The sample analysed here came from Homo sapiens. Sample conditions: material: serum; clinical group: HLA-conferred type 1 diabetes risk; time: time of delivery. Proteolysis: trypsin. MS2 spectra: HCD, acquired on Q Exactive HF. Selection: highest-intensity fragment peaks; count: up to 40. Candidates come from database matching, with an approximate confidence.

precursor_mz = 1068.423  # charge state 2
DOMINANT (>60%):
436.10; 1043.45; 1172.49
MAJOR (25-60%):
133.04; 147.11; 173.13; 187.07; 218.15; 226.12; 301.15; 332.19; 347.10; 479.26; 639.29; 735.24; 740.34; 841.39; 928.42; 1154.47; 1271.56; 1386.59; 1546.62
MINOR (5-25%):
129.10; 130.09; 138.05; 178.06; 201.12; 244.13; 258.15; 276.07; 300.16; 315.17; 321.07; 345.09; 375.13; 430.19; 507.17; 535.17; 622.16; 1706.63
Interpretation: (+43.01)-SLGEC(+57.02)C(+57.02)DVEDSTTC(+57.02)FNAK - probable, 85%
PTMs: carbamylation on the N-terminus, carbamidomethylation on C5, carbamidomethylation on C6 and carbamidomethylation on C14
Calculated mass: 2134.8242 Da
Backbone bonds with an ion: 16 of 17
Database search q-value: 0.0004
Source protein: Vitamin D-binding protein (GC, P02774)
Protein positions: 371-388
Order not shown by the fragments: S1-L2
Fragment ions:
m/z 147.11: y_1
m/z 218.15: y_2
m/z 332.19: y_3
m/z 479.26: y_4
m/z 639.29: y_5
m/z 740.34: y_6
m/z 841.39: y_7
m/z 928.42: y_8
m/z 1043.45: y_9
m/z 1172.49: y_10
m/z 1271.56: y_11
m/z 1386.59: y_12
m/z 1546.62: y_13
m/z 1706.63: y_14
m/z 244.13: b_2
m/z 301.15: b_3
m/z 430.19: b_4
m/z 129.10: y_1-H2O
m/z 130.09: y_1-NH3
m/z 201.12: y_2-NH3
m/z 315.17: y_3-NH3
m/z 1154.47: y_10-H2O
m/z 226.12: b_2-H2O
m/z 187.07: int(GE)
m/z 276.07: int(C(+57.02)D)
m/z 300.16: int(LGE)
m/z 321.07: int(C(+57.02)C(+57.02))
m/z 347.10: int(GEC(+57.02))
m/z 375.13: int(C(+57.02)DV)
m/z 436.10: int(C(+57.02)C(+57.02)D)
m/z 535.17: int(C(+57.02)C(+57.02)DV)
m/z 133.04: immonium C(cam)